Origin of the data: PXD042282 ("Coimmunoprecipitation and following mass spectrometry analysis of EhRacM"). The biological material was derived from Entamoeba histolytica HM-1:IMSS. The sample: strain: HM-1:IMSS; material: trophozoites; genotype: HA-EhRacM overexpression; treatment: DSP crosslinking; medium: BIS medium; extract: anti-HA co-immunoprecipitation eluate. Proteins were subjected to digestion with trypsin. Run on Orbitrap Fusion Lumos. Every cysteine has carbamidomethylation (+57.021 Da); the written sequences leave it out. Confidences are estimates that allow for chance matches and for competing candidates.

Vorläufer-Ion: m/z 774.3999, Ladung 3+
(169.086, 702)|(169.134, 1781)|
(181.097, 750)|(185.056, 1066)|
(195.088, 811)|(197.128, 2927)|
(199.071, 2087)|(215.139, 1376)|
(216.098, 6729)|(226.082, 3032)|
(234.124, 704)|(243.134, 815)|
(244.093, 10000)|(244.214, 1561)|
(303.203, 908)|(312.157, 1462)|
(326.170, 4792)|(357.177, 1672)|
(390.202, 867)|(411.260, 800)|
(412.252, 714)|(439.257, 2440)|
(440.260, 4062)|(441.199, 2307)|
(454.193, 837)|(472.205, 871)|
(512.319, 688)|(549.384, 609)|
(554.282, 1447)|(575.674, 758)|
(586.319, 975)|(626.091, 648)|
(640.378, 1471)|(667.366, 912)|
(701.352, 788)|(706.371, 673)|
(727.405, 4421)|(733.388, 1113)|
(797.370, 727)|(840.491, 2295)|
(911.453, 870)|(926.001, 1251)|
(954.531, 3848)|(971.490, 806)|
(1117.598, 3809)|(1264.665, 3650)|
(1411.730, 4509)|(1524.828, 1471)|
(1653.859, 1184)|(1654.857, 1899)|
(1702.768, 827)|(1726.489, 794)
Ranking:
- NEIDPVELFFYNISSIHGVK (99%)
PTMs: none; Molecular formula: C108H161N25O32; Monoisotopic mass: 2320.1739 Da; Bonds covered: 14 of 19; Protein match: Diaphanous protein, homolog 2, putative (EHI_197550, C4LVH1); Protein positions: 704-723; Neutral mass: 2320.178 Da
Peak annotations: 169.13: PV-28 internal | 195.09: HG internal | 197.13: PV internal | 215.14: EI-28 internal | 216.10: a2 | 226.08: b2-18 | 243.13: EI internal | 244.09: b2 | 303.20: y3 | 312.16: DPV internal | 326.17: IDP internal | 357.18: b3 | 390.20: ELF internal | 439.26: PVEL internal | 440.26: y4 | 441.20: DPVE internal | 454.19: b4-18 | 472.21: b4 | 586.32: PVELF internal | 640.38: y6 | 706.37: y12(2+) | 727.41: y7 | 733.39: PVELFF internal | 797.37: b7 | 840.49: y8 | 954.53: y9 | 1117.60: y10 | 1264.67: y11 | 1411.73: y12 | 1524.83: y13 | 1653.86: y14 | 1654.86: y14 13C